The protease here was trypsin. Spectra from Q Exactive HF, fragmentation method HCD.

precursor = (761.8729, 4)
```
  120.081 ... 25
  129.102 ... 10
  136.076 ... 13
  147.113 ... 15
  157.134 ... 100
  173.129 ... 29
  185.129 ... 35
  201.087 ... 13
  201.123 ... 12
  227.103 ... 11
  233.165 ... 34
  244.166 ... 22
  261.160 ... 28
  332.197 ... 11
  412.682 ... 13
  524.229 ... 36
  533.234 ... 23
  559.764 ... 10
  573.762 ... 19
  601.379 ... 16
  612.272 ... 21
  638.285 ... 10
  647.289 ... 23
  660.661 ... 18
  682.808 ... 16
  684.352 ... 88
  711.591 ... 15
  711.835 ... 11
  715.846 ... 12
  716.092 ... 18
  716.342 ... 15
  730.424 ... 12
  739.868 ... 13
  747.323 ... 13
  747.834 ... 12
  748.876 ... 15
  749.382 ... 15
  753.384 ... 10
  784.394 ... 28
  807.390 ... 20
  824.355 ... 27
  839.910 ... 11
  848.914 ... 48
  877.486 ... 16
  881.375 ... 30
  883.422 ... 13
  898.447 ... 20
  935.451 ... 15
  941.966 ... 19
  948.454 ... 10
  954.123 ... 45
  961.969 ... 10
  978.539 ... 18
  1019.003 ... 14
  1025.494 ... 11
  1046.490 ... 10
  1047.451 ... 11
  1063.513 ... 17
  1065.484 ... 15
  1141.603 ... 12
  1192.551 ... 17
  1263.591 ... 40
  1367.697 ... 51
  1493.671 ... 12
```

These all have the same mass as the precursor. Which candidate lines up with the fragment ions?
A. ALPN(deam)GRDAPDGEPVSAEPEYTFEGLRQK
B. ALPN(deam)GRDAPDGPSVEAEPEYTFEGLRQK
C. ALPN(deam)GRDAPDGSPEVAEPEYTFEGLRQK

Answer: B

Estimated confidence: 85%
Annotated peaks: {"y1 +K": 147.11, "y5": 601.38, "y6 +E": 730.42, "y7 +F": 877.49, "y8 +T": 978.54, "y9 +Y": 1141.60, "y11 +PE": 1367.70, "y11^2": 684.35, "y12^2 +E": 748.88, "y13^2 +A": 784.39, "y14^2 +E": 848.91, "y15^2 +V": 898.45, "y16^2 +S": 941.97, "y17^3 +P": 660.66, "y18^2 +G": 1019.00, "y24^3": 883.42, "y26^3 +PN(deam)": 954.12, "b2 +AL": 185.13, "b11": 1065.48, "y1-18": 129.10, "y12-18^2": 739.87, "y14-18^2": 839.91, "a2": 157.13, "int. EA": 201.09, "int. EP": 227.10, "int. PN(deam)GRDA": 612.27, "int. PEYTF": 638.29, "imm. F": 120.08, "imm. Y": 136.08, "y12^2 iso1": 749.38}